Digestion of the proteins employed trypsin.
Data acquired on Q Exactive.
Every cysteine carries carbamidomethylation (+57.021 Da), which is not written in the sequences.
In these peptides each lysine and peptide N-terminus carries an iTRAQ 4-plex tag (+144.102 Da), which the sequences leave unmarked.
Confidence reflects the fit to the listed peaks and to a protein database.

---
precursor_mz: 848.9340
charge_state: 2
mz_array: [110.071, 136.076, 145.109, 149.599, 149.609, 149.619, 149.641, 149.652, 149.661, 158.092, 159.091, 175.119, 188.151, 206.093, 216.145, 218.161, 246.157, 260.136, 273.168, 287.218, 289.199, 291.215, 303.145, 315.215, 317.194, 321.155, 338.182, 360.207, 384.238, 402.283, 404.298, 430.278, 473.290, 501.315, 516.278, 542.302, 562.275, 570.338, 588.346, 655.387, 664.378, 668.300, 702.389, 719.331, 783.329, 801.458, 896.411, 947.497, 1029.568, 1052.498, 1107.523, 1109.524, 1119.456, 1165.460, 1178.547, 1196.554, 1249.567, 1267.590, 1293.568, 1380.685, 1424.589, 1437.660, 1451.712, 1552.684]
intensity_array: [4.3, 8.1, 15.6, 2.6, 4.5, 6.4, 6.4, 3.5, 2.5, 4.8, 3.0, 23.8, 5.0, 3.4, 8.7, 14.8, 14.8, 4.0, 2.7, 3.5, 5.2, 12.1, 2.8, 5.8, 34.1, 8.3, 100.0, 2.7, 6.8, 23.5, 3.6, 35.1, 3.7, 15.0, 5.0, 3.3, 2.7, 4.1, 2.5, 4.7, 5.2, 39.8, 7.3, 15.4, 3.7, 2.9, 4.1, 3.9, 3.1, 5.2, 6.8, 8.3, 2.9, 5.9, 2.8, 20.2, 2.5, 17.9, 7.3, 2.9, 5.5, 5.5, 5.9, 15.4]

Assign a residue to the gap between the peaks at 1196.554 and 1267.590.
For a gap of 71.036, the match is alanine (A), with residue mass 71.037.

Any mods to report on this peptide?
The answer is no.

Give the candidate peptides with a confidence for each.
TALASGGVLDASGDYR [99%]

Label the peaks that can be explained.
Y immonium at 136.076, tag ion at 145.109, y1-NH3 at 158.092, y1 at 175.119, a1 at 218.161, b1 at 246.157, a2 at 289.199, b2 at 317.194, y2-NH3 at 321.155, y2 at 338.182, a3 at 402.283, b3 at 430.278, b4 at 501.315, b5-H2O at 570.338, b5 at 588.346, y6 at 668.300, b7 at 702.389, y7 at 783.329, b8 at 801.458, y8 at 896.411, b10 at 1029.568, y10 at 1052.498, y11 at 1109.524, y12-H2O at 1178.547, y12 at 1196.554, y13 at 1267.590, y14 at 1380.685, y15 at 1451.712

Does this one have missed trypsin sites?
No, none.

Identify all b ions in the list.
b1, b2, b3, b4, b5, b7, b8 and b10.

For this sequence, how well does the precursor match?
The m/z should be 848.9348 in theory, so the error is -0.9 ppm.